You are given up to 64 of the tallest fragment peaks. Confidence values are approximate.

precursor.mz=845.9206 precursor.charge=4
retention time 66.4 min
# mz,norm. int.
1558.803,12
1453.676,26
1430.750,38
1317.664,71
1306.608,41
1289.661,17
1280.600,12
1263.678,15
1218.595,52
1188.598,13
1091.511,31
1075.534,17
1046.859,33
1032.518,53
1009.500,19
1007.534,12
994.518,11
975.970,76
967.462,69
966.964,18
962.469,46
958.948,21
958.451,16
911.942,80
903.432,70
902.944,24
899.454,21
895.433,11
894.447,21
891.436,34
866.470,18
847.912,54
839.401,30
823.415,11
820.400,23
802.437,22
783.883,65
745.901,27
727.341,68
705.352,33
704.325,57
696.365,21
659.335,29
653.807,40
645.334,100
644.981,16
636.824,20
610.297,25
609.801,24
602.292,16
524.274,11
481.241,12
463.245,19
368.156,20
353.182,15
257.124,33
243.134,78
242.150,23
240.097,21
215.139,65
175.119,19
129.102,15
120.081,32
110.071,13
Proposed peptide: LELC[Carbamidomethyl]AVHALN[Ammonia-loss]NVLQQQLFSQEAADEIC[Carbamidomethyl]KR (35%); alternatively LELC[Carbamidomethyl]AVHALNN[Ammonia-loss]VLQQQLFSQEAADEIC[Carbamidomethyl]KR (35%)
Localization is not certain.
Neutral mass: 3379.653 Da
Peak labels (best match): 175.12: y1+ +R; 463.25: y3+ +C[Carbamidomethyl]K; 820.40: y6+ +DEI; 891.44: y7+ +A; 962.47: y8+ +A; 1091.51: y9+ +E; 610.30: y10++ +Q; 1306.61: y11+ +S; 653.81: y11++; 1453.68: y12+ +F; 727.34: y12++; 783.88: y13++ +L; 847.91: y14++ +Q; 911.94: y15++ +Q; 975.97: y16++ +Q; 1032.52: y17++ +L; 1046.86: y27+++; 243.13: b2+ +LE; 823.42: b7+; 894.45: b8+ +A; 1007.53: b9+ +L; 1218.60: b11+ +N[Ammonia-loss]N; 609.80: b11++; 1317.66: b12+ +V; 659.34: b12++; 1430.75: b13+ +L; 1558.80: b14+ +Q; 839.40: y14-NH3++; 902.94: y15-H2O++; 903.43: y15-NH3++; 966.96: y16-H2O++; 967.46: y16-NH3++; 899.45: b16-NH3++; 215.14: a2+; 1289.66: a12+; 242.15: internal-LQ; 257.12: internal-QQ; 110.07: imm H; 120.08: imm F

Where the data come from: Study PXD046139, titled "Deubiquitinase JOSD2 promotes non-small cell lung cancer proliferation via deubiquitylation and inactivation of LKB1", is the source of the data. The biological source of the sample is Homo sapiens. Sample conditions: material: cell lysate affinity pull-down. Digestion protease: trypsin. For these measurements the instrument was Q Exactive Plus and fragmentation was done by HCD.